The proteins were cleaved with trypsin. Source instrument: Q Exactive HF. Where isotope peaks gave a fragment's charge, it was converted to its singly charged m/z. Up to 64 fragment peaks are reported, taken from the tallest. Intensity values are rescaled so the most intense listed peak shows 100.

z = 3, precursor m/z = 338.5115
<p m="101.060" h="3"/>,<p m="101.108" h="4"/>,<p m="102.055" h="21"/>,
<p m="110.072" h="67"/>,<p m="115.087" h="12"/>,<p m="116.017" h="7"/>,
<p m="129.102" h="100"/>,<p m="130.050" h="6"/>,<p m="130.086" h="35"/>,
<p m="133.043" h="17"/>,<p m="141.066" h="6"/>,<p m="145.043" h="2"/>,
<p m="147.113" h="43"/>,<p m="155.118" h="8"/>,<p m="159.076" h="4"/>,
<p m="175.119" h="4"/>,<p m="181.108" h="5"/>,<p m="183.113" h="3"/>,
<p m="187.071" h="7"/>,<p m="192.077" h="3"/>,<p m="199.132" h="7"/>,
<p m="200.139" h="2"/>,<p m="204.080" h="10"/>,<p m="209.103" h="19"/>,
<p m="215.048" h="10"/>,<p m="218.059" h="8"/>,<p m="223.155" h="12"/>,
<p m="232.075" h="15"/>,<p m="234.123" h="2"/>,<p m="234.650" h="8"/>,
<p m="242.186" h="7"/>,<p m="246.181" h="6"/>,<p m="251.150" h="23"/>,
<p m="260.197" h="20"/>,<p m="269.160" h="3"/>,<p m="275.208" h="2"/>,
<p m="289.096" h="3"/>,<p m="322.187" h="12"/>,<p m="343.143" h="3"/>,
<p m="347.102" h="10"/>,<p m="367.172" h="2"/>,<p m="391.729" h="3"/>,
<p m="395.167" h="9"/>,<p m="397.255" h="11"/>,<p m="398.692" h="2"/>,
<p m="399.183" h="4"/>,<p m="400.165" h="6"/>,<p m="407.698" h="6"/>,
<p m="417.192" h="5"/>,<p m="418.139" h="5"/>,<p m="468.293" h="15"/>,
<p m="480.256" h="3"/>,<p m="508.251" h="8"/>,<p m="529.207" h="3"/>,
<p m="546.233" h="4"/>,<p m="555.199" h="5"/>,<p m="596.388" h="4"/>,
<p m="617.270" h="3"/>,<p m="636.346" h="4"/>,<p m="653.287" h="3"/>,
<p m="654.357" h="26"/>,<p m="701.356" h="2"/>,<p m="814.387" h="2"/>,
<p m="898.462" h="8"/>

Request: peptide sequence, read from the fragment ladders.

Neutral mass 1012.513 Da (precursor m/z 338.5115, 3+).

The y ladder begins at 19.018 (water plus a proton) and is read from the C-terminus:
y1 147.113: +128.095 = K
y2 260.197: +113.084 = L/I
y3 397.255: +137.058 = H
y4 468.293: +71.038 = A
y 654.357: +186.064 = a gap that may be W, or A + D, or E + G (this step gives no order)
y 814.387: +160.030 = C(+57.02)
Gap from the last y ion to MH+: 199.13 = a gap that may be A + K (this step gives no order)

b fragments, read from the N-terminus, starting with one proton (1.007):
b2 200.139: +199.132 = a gap that may be A + K (this step gives no order)
b4 417.192: +217.053 = a gap that may be C(+57.02) + G (this step gives no order)
b5 546.233: +129.041 = E
b6 617.270: +71.037 = A
From the last b ion to the whole peptide (MH+, less water): 378.24 = a gap that this step does not resolve

The complement of y 654.357 lies 57.02 from b 417.192: G

What the steps support is {199.132}C(+57.02)GEAHLK; they leave the rest open. Each L may be isoleucine.

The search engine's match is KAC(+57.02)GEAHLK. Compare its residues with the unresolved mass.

KA accounts for the 199.132 gap (calc. 199.132).
Total: 1012.512 Da calculated, 1012.513 Da from the precursor.

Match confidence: very high
Explained peaks:
101.108,a1+
102.055,imm. E
110.072,imm. H
129.102,y1-H2O+
130.086,y1-NH3+
133.043,imm. C(cam)
147.113,y1+
159.076,int(GE-CO)
181.108,int(AH-CO)
183.113,b2-NH3+
187.071,int(GE)
199.132,y3++
200.139,b2+
204.080,int(AC(+57.02)-CO)
209.103,int(AH)
218.059,int(C(+57.02)G)
223.155,int(HL-CO)
232.075,int(AC(+57.02))
234.650,y4++
242.186,y2-H2O+
251.150,int(HL)
260.197,y2+
289.096,int(AC(+57.02)G)
322.187,int(AHL)
343.143,b3-NH3+
347.102,int(C(+57.02)GE)
395.167,int(GEAH)
397.255,y3+
398.692,y7-H2O++
399.183,b4-H2O+
400.165,b4-NH3+
407.698,y7++
417.192,b4+
418.139,int(AC(+57.02)GE)
468.293,y4+
529.207,b5-NH3+
546.233,b5+
617.270,b6+
636.346,y6-H2O+
654.357,y6+
814.387,y7+